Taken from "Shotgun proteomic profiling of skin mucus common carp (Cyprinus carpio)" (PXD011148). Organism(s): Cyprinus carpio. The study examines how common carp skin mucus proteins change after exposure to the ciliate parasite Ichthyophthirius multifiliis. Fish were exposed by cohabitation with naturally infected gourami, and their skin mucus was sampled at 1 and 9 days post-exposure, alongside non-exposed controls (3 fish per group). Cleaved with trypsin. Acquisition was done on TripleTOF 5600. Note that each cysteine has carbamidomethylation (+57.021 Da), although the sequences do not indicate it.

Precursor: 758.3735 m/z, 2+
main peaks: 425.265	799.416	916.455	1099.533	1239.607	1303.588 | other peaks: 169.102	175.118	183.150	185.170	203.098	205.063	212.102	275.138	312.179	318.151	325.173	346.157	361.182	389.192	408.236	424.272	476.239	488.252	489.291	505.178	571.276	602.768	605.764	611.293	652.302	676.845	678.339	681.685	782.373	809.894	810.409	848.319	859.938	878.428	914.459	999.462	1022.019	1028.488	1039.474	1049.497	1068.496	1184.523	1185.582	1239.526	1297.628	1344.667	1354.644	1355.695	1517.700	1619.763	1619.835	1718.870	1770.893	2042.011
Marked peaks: 175.118 -> y1, 312.179 -> y2, 425.265 -> y3, 799.416 -> y6, 914.459 -> y7, 1028.488 -> y8, 1099.533 -> y9, 1303.588 -> y11, 652.302 -> y11^2+, 488.252 -> b5, 408.236 -> y3-NH3, 205.063 -> internal-GM[+15.9949], 212.102 -> internal-PN, 318.151 -> internal-LGM[+15.9949]
Peptide matches:
#1 VLGM[+15.9949]ANDPNYLHR	99%
Modifications: oxidation on M4
Calculated mass: 1514.7300 Da
Cleavages seen: 8 of 12
Observed mass: 1514.732 Da
Order taken from the database: V1-L2, G3-M4, P8-Y10